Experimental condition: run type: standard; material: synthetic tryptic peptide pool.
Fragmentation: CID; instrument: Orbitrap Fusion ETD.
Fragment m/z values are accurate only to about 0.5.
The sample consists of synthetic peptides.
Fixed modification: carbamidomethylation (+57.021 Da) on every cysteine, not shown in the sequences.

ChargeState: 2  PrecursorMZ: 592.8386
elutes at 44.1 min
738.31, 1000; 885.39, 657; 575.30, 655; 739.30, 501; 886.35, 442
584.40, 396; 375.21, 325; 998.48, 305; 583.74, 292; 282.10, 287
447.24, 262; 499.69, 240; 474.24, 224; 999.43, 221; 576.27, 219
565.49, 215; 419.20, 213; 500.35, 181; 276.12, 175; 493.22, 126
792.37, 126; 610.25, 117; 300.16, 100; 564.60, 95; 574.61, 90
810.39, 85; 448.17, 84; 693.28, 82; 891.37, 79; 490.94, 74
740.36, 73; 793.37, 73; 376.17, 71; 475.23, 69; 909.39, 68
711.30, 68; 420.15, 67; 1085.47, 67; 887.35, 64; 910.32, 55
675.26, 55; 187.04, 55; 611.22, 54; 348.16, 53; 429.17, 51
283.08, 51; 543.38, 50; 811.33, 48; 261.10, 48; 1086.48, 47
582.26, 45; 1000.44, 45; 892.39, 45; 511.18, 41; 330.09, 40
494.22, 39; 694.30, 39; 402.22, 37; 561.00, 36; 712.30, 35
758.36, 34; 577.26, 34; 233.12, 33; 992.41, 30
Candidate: VSLFYTVVTR (secure, 99%)
Modifications: none
Molecular formula: C56H89N13O15
Share of listed intensity explained: 79%
Cleavages seen: 8 of 9
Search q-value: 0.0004
Specificity: one end was not made by the enzyme
Labelled peaks: {"y2": 276.12, "y3": 375.21, "y4": 474.24, "y5": 575.30, "y6": 738.31, "y7": 885.39, "y8": 998.48, "y8^2": 499.69, "y9": 1085.47, "y9^2": 543.38, "b2": 187.04, "b3": 300.16, "b4": 447.24, "b5": 610.25, "b6": 711.30, "b7": 810.39, "b8": 909.39, "b3-H2O": 282.10, "b4-H2O": 429.17, "b6-H2O": 693.28, "b7-H2O": 792.37, "b8-H2O": 891.37, "b9-H2O": 992.41, "a4": 419.20, "a5": 582.26, "precursor-H2O^2": 583.74, "y3+i": 376.17, "b4+i": 448.17, "y4+i": 475.23, "y5+i": 576.27, "b5+i": 611.22, "b6-H2O+i": 694.30, "b6+i": 712.30, "y6+i": 739.30, "b7-H2O+i": 793.37, "b7+i": 811.33, "y7+i": 886.35, "b8-H2O+i": 892.39, "y8+i": 999.43, "y9+i": 1086.48}